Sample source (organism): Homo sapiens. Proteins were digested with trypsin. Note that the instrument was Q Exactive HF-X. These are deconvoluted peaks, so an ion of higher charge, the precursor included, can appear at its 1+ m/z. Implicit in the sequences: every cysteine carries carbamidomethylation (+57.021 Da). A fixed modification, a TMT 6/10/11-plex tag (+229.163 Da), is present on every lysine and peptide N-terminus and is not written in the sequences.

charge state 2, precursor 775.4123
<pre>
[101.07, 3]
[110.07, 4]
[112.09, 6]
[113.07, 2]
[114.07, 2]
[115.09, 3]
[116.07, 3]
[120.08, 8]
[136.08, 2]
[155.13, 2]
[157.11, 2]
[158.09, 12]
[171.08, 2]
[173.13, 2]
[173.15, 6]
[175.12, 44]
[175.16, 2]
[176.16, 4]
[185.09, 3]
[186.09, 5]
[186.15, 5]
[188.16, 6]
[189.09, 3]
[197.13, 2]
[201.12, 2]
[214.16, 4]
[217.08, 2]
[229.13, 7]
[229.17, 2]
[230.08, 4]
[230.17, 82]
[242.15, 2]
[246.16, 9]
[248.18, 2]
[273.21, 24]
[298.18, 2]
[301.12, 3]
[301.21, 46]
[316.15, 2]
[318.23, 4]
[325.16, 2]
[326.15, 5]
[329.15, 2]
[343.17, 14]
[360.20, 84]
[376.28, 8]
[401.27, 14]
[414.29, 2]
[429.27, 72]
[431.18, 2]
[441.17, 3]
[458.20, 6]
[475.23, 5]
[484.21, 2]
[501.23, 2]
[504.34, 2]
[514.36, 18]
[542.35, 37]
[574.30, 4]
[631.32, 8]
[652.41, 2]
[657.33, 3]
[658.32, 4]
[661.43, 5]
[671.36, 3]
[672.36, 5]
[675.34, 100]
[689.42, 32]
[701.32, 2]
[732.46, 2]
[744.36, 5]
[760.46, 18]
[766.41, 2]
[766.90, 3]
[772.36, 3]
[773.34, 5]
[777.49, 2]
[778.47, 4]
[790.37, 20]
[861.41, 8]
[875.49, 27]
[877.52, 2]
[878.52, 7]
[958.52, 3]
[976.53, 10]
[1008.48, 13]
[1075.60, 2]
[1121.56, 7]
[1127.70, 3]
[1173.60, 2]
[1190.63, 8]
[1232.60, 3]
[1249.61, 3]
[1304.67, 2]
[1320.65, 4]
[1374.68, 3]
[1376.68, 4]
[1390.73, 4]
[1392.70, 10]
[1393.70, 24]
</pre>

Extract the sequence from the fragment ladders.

The precursor at m/z 775.4123, charge 2+, has a neutral mass of 1548.810 Da.

The y series is read from the C-terminus and starts from water plus a proton (19.018):
y1 175.12: +156.10 = R
y2 246.16: +71.04 = A
y3 360.20: +114.04 = N
y4 475.23: +115.03 = D
y5 574.30: +99.07 = V
y6 675.34: +101.04 = T
y7 790.37: +115.03 = a mass that would fit D
y8 861.41: +71.04 = A
y9 1008.48: +147.07 = F
y10 1121.56: +113.08 = L/I
y11 1249.61: +128.05 = Q
Delta (MH+ - last y): 300.21 = A with the terminal +229.16

b ions: N-terminus first, starting mass one proton (1.007):
b1 301.21: +300.20 = A with the terminal +229.16
b2 429.27: +128.06 = Q
b3 542.35: +113.08 = L/I
b4 689.42: +147.07 = F
b5 760.46: +71.04 = A
b6 875.49: +115.03 = a mass that would fit D
b7 976.53: +101.04 = T
b8 1075.60: +99.07 = V
b9 1190.63: +115.03 = D
b10 1304.67: +114.04 = N
Spacing between the final b ion and MH+ minus water: 227.14 = tentatively A + R, or L/I + N, or Q + V, order unknown

These singly charged ions give only part of the sequence: AQLFA{115.03}TVDNAR. L stands for leucine or isoleucine, which have the same mass.

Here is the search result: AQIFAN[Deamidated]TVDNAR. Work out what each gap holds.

- N[Deamidated]: calculated 115.027, observed 115.03
The peptide's calculated mass is 1548.810 Da.

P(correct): 99%
What each peak is: 675.34 (y6) | 360.20 (y3) | 230.17 (intact tag) | 429.27 (b2) | 301.21 (b1) | 175.12 (y1) | 542.35 (b3) | 689.42 (b4) | 875.49 (b6) | 273.21 (a1) | 790.37 (y7) | 514.36 (a3) | 760.46 (b5) | 343.17 (y3-17) | 401.27 (a2) | 1008.48 (y9) | 158.09 (y1-17) | 976.53 (b7) | 246.16 (y2) | 120.08 (imm. F) | 861.41 (y8) | 1190.63 (b9) | 1121.56 (y10) | 229.13 (y2-17) | 112.09 (imm. R-17) | 458.20 (y4-17) | 773.34 (y7-17) | 661.43 (a4) | 475.23 (y4) | 186.09 (int. NA) | 574.30 (y5) | 658.32 (y6-17) | 230.08 (int. DN) | 214.16 (int. QI-28) | 958.52 (b7-18) | 1232.60 (y11-17) | 301.12 (int. DNA) | 1249.61 (y11) | 101.07 (imm. Q) | 657.33 (y6-18) | 766.90 (prec-17^2) | 772.36 (y7-18) | 189.09 (int. N[Deamidated]T-28) | 201.12 (int. TV) | 431.18 (int. N[Deamidated]TVD) | 732.46 (a5) | 173.13 (int. TV-28) | 242.15 (int. QI) | 217.08 (int. N[Deamidated]T) | 316.15 (int. N[Deamidated]TV) | 1173.60 (b9-17) | 329.15 (int. VDN) | 766.41 (prec-18^2) | 1075.60 (b8) | 157.11 (y1-18) | 1304.67 (b10)